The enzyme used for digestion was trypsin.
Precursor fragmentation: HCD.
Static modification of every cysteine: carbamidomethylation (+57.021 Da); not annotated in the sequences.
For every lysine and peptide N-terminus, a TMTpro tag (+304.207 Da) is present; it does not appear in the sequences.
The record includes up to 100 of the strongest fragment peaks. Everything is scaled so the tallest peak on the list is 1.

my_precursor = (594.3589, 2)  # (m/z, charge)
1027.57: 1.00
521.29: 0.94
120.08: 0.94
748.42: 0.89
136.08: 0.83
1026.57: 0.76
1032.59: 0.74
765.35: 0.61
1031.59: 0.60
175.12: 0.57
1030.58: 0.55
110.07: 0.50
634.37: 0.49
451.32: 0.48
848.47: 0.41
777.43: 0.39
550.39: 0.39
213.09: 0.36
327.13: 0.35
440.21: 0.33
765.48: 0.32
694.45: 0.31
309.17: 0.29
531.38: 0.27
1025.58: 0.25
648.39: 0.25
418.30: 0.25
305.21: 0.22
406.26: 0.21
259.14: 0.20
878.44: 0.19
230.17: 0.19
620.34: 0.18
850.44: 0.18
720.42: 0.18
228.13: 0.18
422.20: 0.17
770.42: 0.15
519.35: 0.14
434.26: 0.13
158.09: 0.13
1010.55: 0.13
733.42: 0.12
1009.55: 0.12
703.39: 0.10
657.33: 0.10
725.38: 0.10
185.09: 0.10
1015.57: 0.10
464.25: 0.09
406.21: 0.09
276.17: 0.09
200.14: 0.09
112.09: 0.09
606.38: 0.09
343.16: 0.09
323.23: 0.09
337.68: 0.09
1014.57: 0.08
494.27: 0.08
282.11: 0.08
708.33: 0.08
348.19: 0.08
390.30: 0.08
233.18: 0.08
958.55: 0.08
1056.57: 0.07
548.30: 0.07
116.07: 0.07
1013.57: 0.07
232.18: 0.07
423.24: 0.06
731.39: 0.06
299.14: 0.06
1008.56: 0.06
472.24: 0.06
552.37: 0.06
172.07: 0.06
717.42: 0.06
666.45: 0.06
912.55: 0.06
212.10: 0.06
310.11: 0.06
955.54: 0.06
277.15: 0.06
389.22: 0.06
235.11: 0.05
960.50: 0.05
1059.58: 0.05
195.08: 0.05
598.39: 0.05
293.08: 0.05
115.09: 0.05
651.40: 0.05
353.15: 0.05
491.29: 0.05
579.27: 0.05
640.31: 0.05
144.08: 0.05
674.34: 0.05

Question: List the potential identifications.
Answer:
1) LLYAFTR	firm

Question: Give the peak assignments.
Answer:
| m/z | ion |
|---|---|
| 112.09 | immonium R-NH3 |
| 120.08 | immonium F |
| 136.08 | immonium Y |
| 158.09 | y1-NH3 |
| 175.12 | y1 |
| 259.14 | y2-NH3 |
| 276.17 | y2 |
| 305.21 | intact tag |
| 348.19 | int(LYA) |
| 390.30 | a1 |
| 406.21 | y3-NH3 |
| 418.30 | b1 |
| 423.24 | y3 |
| 494.27 | y4 |
| 531.38 | b2 |
| 640.31 | y5-NH3 |
| 657.33 | y5 |
| 666.45 | a3 |
| 694.45 | b3 |
| 765.48 | b4 |
| 770.42 | y6 |
| 912.55 | b5 |

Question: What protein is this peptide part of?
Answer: Arginine--tRNA ligase, cytoplasmic (RARS1, P54136), residues 534 to 540; it is shared, with other genes numbering 1.

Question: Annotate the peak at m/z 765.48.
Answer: m/z 765.48: b4, the first 4 residues (LLYA), charge 1+.